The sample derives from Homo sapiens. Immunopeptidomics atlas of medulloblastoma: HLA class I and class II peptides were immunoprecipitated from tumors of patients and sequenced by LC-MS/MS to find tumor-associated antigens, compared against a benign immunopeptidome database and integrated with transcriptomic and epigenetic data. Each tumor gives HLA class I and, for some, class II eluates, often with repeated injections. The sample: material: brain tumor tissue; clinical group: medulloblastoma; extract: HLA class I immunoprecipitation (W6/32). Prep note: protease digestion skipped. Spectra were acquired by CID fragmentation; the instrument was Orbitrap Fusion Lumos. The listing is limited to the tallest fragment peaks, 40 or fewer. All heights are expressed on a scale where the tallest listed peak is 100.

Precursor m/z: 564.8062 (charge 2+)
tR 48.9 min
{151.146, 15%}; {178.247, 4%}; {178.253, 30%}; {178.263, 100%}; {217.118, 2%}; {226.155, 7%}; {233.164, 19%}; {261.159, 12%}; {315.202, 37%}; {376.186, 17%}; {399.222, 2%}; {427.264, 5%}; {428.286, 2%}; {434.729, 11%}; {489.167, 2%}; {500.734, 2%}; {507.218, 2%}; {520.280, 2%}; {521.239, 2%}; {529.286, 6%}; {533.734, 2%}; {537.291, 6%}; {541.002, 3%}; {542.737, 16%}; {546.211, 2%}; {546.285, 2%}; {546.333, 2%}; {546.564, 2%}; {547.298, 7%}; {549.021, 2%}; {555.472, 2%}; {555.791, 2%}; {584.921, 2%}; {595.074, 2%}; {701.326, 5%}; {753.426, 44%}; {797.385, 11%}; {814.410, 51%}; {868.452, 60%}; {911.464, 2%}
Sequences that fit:
1. FLDPNNIPKA (0.99)
Chemical formula: C52H81N13O15
Monoisotopic mass: 1127.5975 Da
Mass error: +0.3 ppm
Matched intensity: 56%
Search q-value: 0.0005
Source protein: Dolichyl pyrophosphate Glc1Man9GlcNAc2 alpha-1,3-glucosyltransferase (ALG8, Q9BVK2)
Observed mass: 1127.598 Da
Order not fixed by the main ion series: F1-L2, P4-N6
Assignments: {"int. PK": 226.155, "a(2)": 233.164, "b(2)": 261.159, "y(3)": 315.202, "b(3)": 376.186, "y(4)": 428.286, "y(8)^2+": 434.729, "b(9)^2+": 520.280, "b(6)": 701.326, "y(7)": 753.426, "b(7)-17": 797.385, "b(7)": 814.410, "y(8)": 868.452, "b(8)": 911.464}